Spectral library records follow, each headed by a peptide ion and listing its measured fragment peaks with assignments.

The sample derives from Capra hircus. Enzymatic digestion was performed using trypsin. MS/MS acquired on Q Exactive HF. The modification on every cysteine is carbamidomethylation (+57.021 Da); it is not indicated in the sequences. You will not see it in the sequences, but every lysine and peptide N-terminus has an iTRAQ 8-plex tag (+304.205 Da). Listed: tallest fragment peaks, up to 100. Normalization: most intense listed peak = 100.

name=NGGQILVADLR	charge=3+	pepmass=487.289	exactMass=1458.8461
#mz|Intensity|Annotation
101.071|21|imm. Q
102.055|6|
110.071|14|
129.066|8|
129.102|4|
130.065|11|
132.079|3|
133.043|7|
136.076|12|
139.086|6|
141.091|12|
141.104|4|
143.106|5|
145.101|12|
146.096|5|
147.109|18|
149.117|5|
153.108|35|
156.114|5|
158.093|10|y1-17
159.091|20|
159.104|4|
163.111|5|
165.118|3|
171.114|3|
175.119|33|y1
181.619|5|
185.165|10|
197.129|5|
199.181|5|
201.124|10|
201.182|20|
203.183|18|
205.191|7|
210.130|9|
213.160|5|
216.130|14|
217.137|3|
219.193|15|
221.194|14|
223.200|4|
227.176|4|
227.410|3|
227.435|3|
229.120|4|y4-17^2
230.127|4|
238.639|10|
258.147|3|
258.637|5|
266.661|10|
267.154|5|
271.176|10|y2-17
286.140|8|internal VAD
288.203|100|y2
300.155|3|internal ADL
304.224|4|
305.208|16|
322.175|5|
322.236|6|
323.215|4|
343.878|4|
362.229|4|
374.231|5|
388.247|7|
391.257|3|a1
399.222|3|internal LVAD
403.230|7|y3
406.259|5|
418.292|11|
419.247|19|
420.241|4|
433.267|7|
442.310|3|
451.316|15|
457.241|4|y4-17
461.297|3|
473.797|3|
474.266|19|y4
476.270|9|b2
505.306|5|a3
508.335|3|
515.311|4|
516.273|5|b3-17
517.288|3|
533.296|36|b3
535.299|12|
550.322|17|
561.321|8|
573.335|36|y5
578.328|3|
604.355|3|
633.358|18|a4
644.321|4|b4-17
660.350|3|
661.352|65|b4
686.419|26|y6
721.380|4|
746.443|5|a5
774.433|12|b5
799.507|9|y7
Posterior probability: 0.99

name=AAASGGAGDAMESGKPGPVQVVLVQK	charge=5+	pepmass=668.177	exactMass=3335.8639
#mz|Intensity|Annotation
101.071|24|imm. Q
104.053|33|imm. M
127.087|8|internal PG-28
129.066|11|internal GA
139.087|20|
141.065|9|
141.092|23|
143.108|9|
145.101|20|
147.109|30|
149.116|18|
155.082|19|internal PG
163.111|8|
169.134|22|internal PV-28
185.165|22|internal VL-28
197.129|8|internal PV
200.140|9|internal VQ-28
201.182|38|
202.082|10|internal SGG
203.184|35|
205.190|28|
213.160|15|internal VL
219.192|40|
221.194|40|
223.201|23|
226.155|10|
228.135|17|internal VQ
244.093|21|internal AGD
252.135|8|internal PGP
258.145|8|
259.662|9|
261.090|8|internal ME
281.185|17|
281.680|8|y2-17^2
290.190|8|y2^2
294.174|32|
301.115|7|internal GAGD
303.178|8|
305.208|40|
322.685|43|
323.210|41|
325.186|22|internal PVQ
327.204|7|
331.689|11|
339.725|7|y3^2
344.163|9|
351.202|47|internal PGPV
358.136|11|
360.201|34|
368.229|19|
376.245|84|b1
388.283|15|
395.718|18|
419.288|10|a2
424.249|7|
434.233|11|
445.166|9|
447.282|100|b2
451.315|92|y1
462.237|8|
472.738|14|
479.261|54|internal PGPVQ
481.744|10|
490.324|25|a3
508.257|8|
518.319|80|b3
550.332|11|
561.366|24|y2-18
562.346|60|y2-17
577.355|36|a4
578.333|41|
579.373|75|y2
587.346|13|b4-18
592.829|7|
605.352|31|b4
642.363|10|
644.368|9|b5-18
658.350|7|
662.374|21|b5
677.400|24|
678.440|64|y3
688.396|11|
706.401|28|internal ESGK
707.889|9|
719.396|91|b6
762.445|7|
790.441|25|
791.530|49|y4
837.441|17|
847.453|14|b8
890.594|26|y5
908.480|10|
926.478|10|b15-18^2
926.968|9|b15-17^2
935.479|38|b15^2
962.479|40|b9
989.655|7|y6
1033.516|40|b10
1056.601|7|
1080.526|12|
Posterior probability: 0.99

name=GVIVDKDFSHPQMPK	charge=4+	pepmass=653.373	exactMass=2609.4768
#mz|Intensity|Annotation
110.071|100|imm. H
129.103|4|
136.076|5|
139.086|10|
141.091|10|
141.105|3|
143.107|4|
145.101|11|
147.109|19|
149.117|8|
157.098|5|
159.104|11|
163.112|10|
165.119|6|
175.119|14|
187.145|4|
198.124|10|
201.183|34|
203.183|29|
205.100|3|
205.190|16|
219.193|28|
221.103|4|
221.194|18|
223.200|13|
226.118|58|
227.434|4|
235.119|4|
239.114|4|
274.688|12|y2^2
305.208|11|
307.697|3|
312.690|9|
320.126|7|
321.696|54|
323.221|11|
345.169|3|
349.217|15|
350.206|14|
354.211|4|
357.162|7|
358.226|8|
362.231|25|b1
363.215|51|
364.246|12|
372.163|4|internal FSH
372.219|45|
405.759|19|
406.750|4|
414.769|7|
419.756|16|
428.759|9|
433.306|9|a2
444.254|3|y5-17^2
451.314|27|y1
460.303|3|
461.297|29|b2
468.304|6|
477.336|7|
488.305|8|
505.325|20|
512.286|4|
547.368|10|
548.367|70|y2
560.331|4|
573.859|4|
574.383|22|b3
579.320|6|
588.328|6|
635.370|5|
636.392|5|
638.348|4|y8^2
642.386|6|
644.354|4|
667.908|4|
668.406|24|b7^2
673.456|9|b4
679.407|14|y3
727.946|5|
741.942|9|b8^2
771.467|6|
775.957|3|
776.445|19|b9-18^2
785.455|14|b9^2
788.481|14|b5
790.450|5|y4-17
839.972|9|
853.998|6|b10^2
904.518|13|y5
966.540|3|b12^2
986.529|5|
1000.496|6|
1001.526|4|
1031.614|6|
1115.620|3|
1146.637|5|
1163.661|8|
1164.649|29|
1265.709|4|
1374.798|3|
Posterior probability: 0.99

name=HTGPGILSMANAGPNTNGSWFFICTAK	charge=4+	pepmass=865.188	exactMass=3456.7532
#mz|Intensity|Annotation
101.071|15|
103.055|10|
104.053|18|imm. M
110.072|10|imm. H
133.043|26|imm. C(cam)
141.092|11|
145.100|23|
147.108|20|
153.066|11|
163.111|11|
171.077|14|
171.445|11|
181.619|15|
201.180|41|
203.184|25|
205.191|14|
212.103|37|internal GPG
216.098|21|
219.193|38|
221.196|16|
227.407|18|
227.437|24|
233.164|21|
234.091|12|
257.093|9|
259.095|10|
261.161|9|
267.150|10|
269.125|14|internal GPN
274.123|10|
276.216|14|
295.142|24|
300.674|11|b3^2
305.211|13|intact tag
313.150|24|internal PNT
362.233|13|
368.704|15|b5-18^2
377.207|10|
377.709|44|b5^2
406.221|33|
411.248|13|
414.274|23|a1
420.258|67|
434.254|68|b6^2
442.267|53|b1
448.770|41|
449.263|18|
451.315|62|y1
462.333|18|
462.763|38|
467.185|10|
485.202|10|
490.793|45|b7^2
491.301|27|
499.289|39|
508.336|95|
519.305|25|
522.352|38|y2
524.801|11|
525.304|87|b2-18
534.309|54|b8^2
553.813|36|
562.819|16|
572.238|15|
579.373|93|
590.827|26|b9-18^2
600.337|35|b3
619.337|20|
623.400|33|y3
635.346|28|b10^2
635.859|10|
663.856|18|
680.423|69|
692.377|11|b11^2
708.350|13|
720.880|15|
721.379|19|
727.890|14|b12^2
731.429|25|
754.411|21|b5
756.406|18|b13^2
783.431|51|y4
784.909|13|
785.411|23|
839.489|19|
840.454|100|
867.496|41|b6
896.518|26|y5
953.540|35|
961.714|10|
980.581|22|b7
1024.462|10|
1100.602|17|
1269.678|15|b10
1383.724|17|b11
1454.764|12|b12
1511.788|19|b13
2258.620|11|
2885.854|11|
3475.860|14|
Posterior probability: 0.99